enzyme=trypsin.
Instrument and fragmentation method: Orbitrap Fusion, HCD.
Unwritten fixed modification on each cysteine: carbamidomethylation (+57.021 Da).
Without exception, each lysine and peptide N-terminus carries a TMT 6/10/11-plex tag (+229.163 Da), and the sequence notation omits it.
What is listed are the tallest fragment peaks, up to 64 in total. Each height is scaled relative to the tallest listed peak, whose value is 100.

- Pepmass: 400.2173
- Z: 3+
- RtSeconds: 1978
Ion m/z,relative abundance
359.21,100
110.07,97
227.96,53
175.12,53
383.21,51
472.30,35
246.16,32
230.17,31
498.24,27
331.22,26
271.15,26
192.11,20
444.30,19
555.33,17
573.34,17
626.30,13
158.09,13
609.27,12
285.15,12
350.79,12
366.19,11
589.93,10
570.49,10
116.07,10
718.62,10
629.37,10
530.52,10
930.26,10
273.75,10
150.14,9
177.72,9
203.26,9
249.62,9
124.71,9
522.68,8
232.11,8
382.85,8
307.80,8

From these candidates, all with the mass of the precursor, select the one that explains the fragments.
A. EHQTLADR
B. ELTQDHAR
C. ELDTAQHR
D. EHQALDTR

B, that is, ELTQDHAR. For the b and y ions, the match counts are 2 for A, 10 for B, 3 for C and 2 for D.

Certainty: 0.99
Labelled peaks: 110.07 -> immonium H | 158.09 -> y1-NH3 | 175.12 -> y1 | 192.11 -> y3++ | 230.17 -> intact tag | 246.16 -> y2 | 249.62 -> y4++ | 331.22 -> a1 | 359.21 -> b1 | 366.19 -> y3-NH3 | 383.21 -> y3 | 444.30 -> a2 | 472.30 -> b2 | 498.24 -> y4 | 555.33 -> b3-H2O | 573.34 -> b3 | 609.27 -> y5-NH3 | 626.30 -> y5